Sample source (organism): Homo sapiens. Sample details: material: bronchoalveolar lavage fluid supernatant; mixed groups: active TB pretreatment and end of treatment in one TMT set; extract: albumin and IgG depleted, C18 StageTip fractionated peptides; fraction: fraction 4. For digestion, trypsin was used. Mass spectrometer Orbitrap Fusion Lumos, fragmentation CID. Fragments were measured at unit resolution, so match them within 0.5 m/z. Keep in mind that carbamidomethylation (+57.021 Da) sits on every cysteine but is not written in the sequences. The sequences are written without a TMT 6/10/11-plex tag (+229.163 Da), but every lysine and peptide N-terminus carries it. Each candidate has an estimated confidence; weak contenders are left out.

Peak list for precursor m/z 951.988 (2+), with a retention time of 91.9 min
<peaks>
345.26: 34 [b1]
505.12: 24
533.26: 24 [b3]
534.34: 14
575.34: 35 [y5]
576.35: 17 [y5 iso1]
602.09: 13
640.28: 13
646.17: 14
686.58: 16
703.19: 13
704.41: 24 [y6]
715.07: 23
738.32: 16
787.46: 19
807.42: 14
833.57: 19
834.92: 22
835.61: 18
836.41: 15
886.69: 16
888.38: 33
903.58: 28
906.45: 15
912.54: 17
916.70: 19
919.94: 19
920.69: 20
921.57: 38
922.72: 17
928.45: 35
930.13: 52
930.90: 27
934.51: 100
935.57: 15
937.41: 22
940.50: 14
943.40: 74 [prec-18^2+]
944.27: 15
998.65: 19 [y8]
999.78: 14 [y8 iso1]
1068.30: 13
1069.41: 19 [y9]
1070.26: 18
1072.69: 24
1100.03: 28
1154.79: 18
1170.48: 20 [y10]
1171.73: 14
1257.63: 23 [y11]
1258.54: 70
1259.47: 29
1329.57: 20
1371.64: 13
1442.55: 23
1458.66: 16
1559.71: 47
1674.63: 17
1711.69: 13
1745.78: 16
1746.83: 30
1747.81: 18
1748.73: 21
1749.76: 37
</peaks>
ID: N[+0.9840]TSISTAYMELSSLR (80%)
Measured neutral mass: 1901.961 Da